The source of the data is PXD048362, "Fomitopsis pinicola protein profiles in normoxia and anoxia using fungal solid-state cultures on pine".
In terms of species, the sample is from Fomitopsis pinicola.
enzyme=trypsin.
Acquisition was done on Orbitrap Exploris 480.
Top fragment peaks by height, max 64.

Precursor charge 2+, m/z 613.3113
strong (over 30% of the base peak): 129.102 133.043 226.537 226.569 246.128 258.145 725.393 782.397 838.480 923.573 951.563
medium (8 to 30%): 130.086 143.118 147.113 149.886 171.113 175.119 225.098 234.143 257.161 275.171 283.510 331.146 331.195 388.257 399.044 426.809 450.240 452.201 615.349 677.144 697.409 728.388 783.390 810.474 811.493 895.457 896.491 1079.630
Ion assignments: 147.113: y1, 234.143: y2, 331.195: y3, 782.397: y7, 171.113: b2, 331.146: b3, 129.102: y1-H2O, 130.086: y1-NH3, 450.240: y4-H2O, 143.118: a2, 452.201: int(GAWH), 133.043: C(cam) immonium
Proposed sequence: VAC(+57.02)IGAWHPSK (confidence 99%)
Chemical formula: C55H84N16O14S
Precursor mass error: +0.6 ppm
Matched intensity: 29%
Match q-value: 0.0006
Observed mass: 1224.608 Da